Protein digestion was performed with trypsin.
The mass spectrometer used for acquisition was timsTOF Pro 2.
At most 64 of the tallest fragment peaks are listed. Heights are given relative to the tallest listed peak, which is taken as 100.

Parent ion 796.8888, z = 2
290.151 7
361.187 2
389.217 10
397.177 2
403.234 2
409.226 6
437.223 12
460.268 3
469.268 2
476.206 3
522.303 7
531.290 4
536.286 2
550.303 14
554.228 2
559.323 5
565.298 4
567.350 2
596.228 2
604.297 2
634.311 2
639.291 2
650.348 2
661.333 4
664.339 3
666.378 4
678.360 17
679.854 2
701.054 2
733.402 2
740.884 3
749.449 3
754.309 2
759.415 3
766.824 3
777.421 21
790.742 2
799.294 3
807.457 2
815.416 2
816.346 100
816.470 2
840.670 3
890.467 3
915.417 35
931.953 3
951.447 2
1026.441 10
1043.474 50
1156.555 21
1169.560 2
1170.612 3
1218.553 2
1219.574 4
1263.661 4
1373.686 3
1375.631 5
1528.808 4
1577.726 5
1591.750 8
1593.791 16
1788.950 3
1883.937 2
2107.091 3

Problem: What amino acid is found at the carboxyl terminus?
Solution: Arginine, R.

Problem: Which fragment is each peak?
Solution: {"816.346": "y7+", "1043.474": "y9+", "915.417": "y8+", "777.421": "b7+", "1156.555": "y10+", "678.360": "b6+", "550.303": "b5+", "437.223": "b4+", "389.217": "int. FIQ", "1026.441": "y9-NH3+", "290.151": "b3+", "522.303": "a5+", "409.226": "a4+", "661.333": "b6-NH3+", "476.206": "y4+", "759.415": "b7-H2O+", "361.187": "y3+"}

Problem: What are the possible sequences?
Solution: AFAFIQVPQDDDAR (very high, 99%)